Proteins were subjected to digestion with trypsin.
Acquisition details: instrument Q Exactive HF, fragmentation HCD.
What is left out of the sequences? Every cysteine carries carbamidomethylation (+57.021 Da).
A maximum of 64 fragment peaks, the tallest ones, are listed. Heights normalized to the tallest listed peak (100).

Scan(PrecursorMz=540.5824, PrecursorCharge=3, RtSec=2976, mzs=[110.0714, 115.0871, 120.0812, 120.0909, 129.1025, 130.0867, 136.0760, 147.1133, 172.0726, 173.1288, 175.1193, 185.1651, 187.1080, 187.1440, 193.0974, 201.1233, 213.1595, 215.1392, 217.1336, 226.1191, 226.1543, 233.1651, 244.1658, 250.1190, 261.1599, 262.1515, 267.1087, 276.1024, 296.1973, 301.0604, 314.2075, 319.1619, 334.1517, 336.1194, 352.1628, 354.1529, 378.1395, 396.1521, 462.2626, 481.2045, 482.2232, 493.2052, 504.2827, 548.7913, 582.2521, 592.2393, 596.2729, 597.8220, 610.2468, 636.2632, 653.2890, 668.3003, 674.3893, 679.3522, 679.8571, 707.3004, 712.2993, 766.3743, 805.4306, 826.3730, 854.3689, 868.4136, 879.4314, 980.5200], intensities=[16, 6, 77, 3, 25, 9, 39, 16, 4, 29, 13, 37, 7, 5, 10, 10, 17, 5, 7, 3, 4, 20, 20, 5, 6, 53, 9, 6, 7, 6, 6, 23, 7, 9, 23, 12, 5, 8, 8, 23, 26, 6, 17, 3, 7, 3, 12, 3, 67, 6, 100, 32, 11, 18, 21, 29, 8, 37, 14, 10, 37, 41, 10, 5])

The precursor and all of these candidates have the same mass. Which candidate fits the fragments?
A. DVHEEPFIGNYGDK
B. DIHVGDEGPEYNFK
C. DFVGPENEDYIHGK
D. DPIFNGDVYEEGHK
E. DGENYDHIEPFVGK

Option A. For the b and y ions, the match counts are 12 for A, 1 for B, 1 for C, 1 for D and 1 for E.

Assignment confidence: 99%
Explained peaks: 110.0714 is H immonium, 120.0812 is F immonium, 129.1025 is y(1)-H2O, 130.0867 is y(1)-NH3, 136.0760 is Y immonium, 147.1133 is y(1), 172.0726 is internal GN, 187.1080 is a(2), 233.1651 is internal FI-CO, 261.1599 is internal FI, 267.1087 is internal HE, 319.1619 is y(3), 334.1517 is b(3)-H2O, 336.1194 is internal YGD, 352.1628 is b(3), 354.1529 is b(6)(2+), 378.1395 is internal HEE-H2O, 396.1521 is internal HEE, 481.2045 is b(4), 482.2232 is y(4), 493.2052 is internal HEEP, 582.2521 is a(5), 592.2393 is b(5)-H2O, 596.2729 is y(5), 610.2468 is b(5), 636.2632 is y(6)-NH3, 653.2890 is y(6), 707.3004 is b(6), 766.3743 is y(7), 826.3730 is a(7), 854.3689 is b(7)
Apparently also in the isolation window: AGM[Oxidation]MGIPYPK, charge 2, m/z 540.76; its peaks: 244.1658 is y(2), 276.1024 is b(3), 504.2827 is y(4), 674.3893 is y(6), 805.4306 is y(7)